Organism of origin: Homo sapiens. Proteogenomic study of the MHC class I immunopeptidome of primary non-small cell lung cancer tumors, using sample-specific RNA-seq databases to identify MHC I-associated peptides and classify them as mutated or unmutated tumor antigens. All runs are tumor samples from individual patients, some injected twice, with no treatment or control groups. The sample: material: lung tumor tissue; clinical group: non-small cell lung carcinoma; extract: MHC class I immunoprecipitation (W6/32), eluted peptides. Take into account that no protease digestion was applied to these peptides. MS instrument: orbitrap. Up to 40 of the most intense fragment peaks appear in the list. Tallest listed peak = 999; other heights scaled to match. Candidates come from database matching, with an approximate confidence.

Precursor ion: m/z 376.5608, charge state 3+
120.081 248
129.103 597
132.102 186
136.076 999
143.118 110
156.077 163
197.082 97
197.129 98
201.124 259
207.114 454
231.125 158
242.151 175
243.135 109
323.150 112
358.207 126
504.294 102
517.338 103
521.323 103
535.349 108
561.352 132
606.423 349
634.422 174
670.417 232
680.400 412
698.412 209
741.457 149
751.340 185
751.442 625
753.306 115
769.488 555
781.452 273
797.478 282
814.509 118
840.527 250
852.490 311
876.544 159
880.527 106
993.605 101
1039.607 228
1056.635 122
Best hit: AYIRKHVQL
Estimated confidence: probable, 90%
Modified residues: none | Theoretical neutral mass: 1126.6611 Da | Intensity explained: 36% | Bonds covered: 3 of 8 | Organism: Homo sapiens | Precursor neutral mass: 1126.661 Da
Annotation:
132.102	y1 +L
1056.635	y8
504.294	b4
242.151	y2-H2O
243.135	y2-NH3
876.544	y7-NH3
1039.607	y8-NH3
751.442	b6-H2O
207.114	a2
535.349	internal IRKH
561.352	internal YIRK
136.076	imm(Y)